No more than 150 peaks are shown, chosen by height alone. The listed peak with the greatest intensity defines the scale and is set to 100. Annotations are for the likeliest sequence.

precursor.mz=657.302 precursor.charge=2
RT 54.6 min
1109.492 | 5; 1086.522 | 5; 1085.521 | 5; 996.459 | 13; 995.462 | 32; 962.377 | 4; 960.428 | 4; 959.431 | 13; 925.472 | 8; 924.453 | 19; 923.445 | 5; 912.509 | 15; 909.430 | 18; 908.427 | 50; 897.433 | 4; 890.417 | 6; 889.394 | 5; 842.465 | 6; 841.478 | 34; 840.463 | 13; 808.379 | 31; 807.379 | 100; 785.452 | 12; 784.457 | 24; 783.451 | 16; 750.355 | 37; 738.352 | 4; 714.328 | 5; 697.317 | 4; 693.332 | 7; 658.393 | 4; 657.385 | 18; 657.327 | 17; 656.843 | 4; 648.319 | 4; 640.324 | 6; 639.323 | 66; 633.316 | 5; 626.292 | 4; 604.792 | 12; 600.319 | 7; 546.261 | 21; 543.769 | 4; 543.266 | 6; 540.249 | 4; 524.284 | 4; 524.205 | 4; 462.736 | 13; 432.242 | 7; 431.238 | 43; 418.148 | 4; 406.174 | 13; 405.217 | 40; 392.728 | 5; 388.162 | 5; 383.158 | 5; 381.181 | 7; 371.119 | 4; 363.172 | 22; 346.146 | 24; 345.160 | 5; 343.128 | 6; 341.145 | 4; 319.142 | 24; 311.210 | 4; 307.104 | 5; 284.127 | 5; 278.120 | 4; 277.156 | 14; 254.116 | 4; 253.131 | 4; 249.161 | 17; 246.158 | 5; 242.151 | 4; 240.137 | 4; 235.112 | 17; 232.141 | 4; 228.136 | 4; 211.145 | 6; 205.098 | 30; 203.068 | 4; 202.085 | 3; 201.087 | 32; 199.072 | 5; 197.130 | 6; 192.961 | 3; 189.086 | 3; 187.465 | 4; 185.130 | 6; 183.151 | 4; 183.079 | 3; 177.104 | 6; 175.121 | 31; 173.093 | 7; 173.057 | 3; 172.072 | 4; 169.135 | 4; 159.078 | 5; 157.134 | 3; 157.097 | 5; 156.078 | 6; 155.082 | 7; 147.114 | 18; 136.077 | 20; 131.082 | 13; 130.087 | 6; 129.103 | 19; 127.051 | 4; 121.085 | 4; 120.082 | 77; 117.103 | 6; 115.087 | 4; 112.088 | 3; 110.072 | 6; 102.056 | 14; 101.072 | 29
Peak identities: 101.072 imm Q | 112.088 imm R-NH3 | 120.082 imm F | 121.085 imm F isotope | 175.121 y1 | 177.104 a2 | 205.098 b2 | 246.158 y2 | 319.142 b3 | 388.162 b4-H2O | 406.174 b4 | 431.238 y4 | 432.242 y4 isotope | 546.261 y5 | 693.332 y6 | 750.355 y7 | 807.379 y8 | 808.379 y8 isotope | 890.417 y9-H2O | 908.427 y9 | 909.430 y9 isotope | 995.462 y10 | 996.459 y10 isotope | 1109.492 y11
Call: FGNSTGGFDGQAR - 0.99
Matched intensity: 42% | Backbone bonds with an ion: 10 of 12 | Protein: RNA-binding protein 14 (RBM14, Q96PK6) | Observed mass: 1312.589 Da | Residues whose order the peaks leave open: F1-G2, G10-Q11

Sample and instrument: Species: Homo sapiens. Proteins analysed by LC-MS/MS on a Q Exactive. The sample: method: Q Exactive, LC-MS/MS. Fragmentation: HCD.